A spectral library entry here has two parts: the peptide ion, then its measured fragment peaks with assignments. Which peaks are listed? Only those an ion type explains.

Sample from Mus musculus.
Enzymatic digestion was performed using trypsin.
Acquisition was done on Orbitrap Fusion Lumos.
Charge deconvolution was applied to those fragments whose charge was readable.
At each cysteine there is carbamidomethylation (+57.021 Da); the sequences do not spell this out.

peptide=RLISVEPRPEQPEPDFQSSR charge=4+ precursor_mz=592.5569
199.108(3) = int EP-CO
213.087(1) = int PD
216.098(3) = int QS
227.102(5) = int EP
349.183(2) = y3
470.309(1) = b4
477.241(2) = y4
569.377(4) = b5
608.316(3) = int PRPEQ
624.310(6) = y5
698.419(5) = b6
739.337(4) = y6
836.389(72) = y7
1062.484(2) = y9
1177.669(11) = b10
1277.730(5) = a11
1288.705(2) = b11-NH3
1305.727(100) = b11
1503.827(3) = a13
1514.796(1) = b13-NH3
1531.822(38) = b13
1725.888(1) = b15-H2O
1743.903(4) = b15
Posterior probability: 99%